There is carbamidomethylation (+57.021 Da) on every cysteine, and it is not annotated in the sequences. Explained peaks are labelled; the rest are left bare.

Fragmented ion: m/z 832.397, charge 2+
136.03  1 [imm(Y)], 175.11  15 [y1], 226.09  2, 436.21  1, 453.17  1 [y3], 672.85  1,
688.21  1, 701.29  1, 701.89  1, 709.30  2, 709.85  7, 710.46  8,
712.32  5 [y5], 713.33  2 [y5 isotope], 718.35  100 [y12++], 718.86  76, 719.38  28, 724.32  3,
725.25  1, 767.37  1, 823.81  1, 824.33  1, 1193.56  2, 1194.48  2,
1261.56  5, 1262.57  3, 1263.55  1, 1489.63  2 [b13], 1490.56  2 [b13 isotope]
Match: LDPQGAVRDCVYDR (very likely)
Calculated mass: 1662.7784 Da
Share of listed intensity explained: 46%
Bond coverage: 4 of 13
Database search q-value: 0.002
Species: Homo sapiens
Precursor neutral mass: 1662.779 Da

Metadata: Biological source: Homo sapiens. Recorded for this sample: material: cervical cytology cells (ThinPrep liquid-based sample); method: Orbitrap Fusion Lumos, DDA. Peptides were generated by digestion with trypsin. MS2 resolution: low (0.5 m/z tolerance).